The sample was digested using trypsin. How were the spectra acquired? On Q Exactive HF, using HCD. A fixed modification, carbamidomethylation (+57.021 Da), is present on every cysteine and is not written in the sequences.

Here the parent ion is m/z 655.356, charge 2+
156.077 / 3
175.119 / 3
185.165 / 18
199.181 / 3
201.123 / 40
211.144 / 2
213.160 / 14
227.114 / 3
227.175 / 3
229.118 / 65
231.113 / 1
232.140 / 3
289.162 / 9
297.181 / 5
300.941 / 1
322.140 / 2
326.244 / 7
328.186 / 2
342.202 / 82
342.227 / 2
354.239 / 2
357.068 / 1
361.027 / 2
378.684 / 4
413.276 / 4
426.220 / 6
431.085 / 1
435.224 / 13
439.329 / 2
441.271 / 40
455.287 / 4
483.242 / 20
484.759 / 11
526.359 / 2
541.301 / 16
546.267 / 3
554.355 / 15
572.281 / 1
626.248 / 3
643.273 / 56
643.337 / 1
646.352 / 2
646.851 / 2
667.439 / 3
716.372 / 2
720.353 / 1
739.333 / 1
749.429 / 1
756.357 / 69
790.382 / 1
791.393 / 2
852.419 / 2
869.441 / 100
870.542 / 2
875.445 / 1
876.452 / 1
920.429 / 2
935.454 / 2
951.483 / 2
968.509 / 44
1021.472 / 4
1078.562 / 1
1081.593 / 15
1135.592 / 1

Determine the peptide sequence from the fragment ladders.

Neutral mass 1308.697 Da (precursor m/z 655.356, 2+).

y series from the C-terminal end, starting value H2O + H+ (19.018):
y1 175.119: +156.101 = R
y2 232.140: +57.021 = G
y3 289.162: +57.022 = G
y4 426.220: +137.058 = H
y5 483.242: +57.022 = G
y6 643.273: +160.031 = C(+57.02)
y7 756.357: +113.084 = L/I
y8 869.441: +113.084 = L/I
y9 968.509: +99.068 = V
y10 1081.593: +113.084 = L/I
Gap between the last y ion and the whole peptide (MH+): 228.11 = a gap that could be D + L/I, or E + V, or M + P

The b-ion series, read from the N-terminus, with a start of 1.007 (one proton):
b2 229.118: +228.111 = a gap that could be D + L/I, or E + V, or M + P
b3 342.202: +113.084 = L/I
b4 441.271: +99.069 = V
b5 554.355: +113.084 = L/I
b6 667.439: +113.084 = L/I
b? 1078.562: +411.123 = a gap (residues unknown)
b? 1135.592: +57.030 = G
Whole peptide (MH+, less water) minus the last b ion: 156.10 = R

From these steps alone: [228.111]LVLLCGHGGR. L is written for L/I.

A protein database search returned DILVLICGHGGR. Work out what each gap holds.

DI accounts for the 228.111 gap (calc. 228.111).
The peptide's calculated mass is 1308.697 Da.

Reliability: 99%
Peak assignments:
175.119	y1
185.165	internal LV-CO
199.181	internal IL-CO
201.123	a2
213.160	internal LV
227.175	internal IL
229.118	b2
232.140	y2
289.162	y3
322.140	y6++
326.244	internal ILV
342.202	b3
378.684	y7++
413.276	a4
426.220	y4
435.224	y8++
439.329	internal ILVL
441.271	b4
483.242	y5
484.759	y9++
526.359	a5
541.301	y10++
554.355	b5
626.248	y6-NH3
643.273	y6
646.352	precursor-H2O++
646.851	precursor-H2O++ M+1
667.439	b6
739.333	y7-NH3
756.357	y7
852.419	y8-NH3
869.441	y8
951.483	y9-NH3
968.509	y9
1078.562	b10
1081.593	y10
1135.592	b11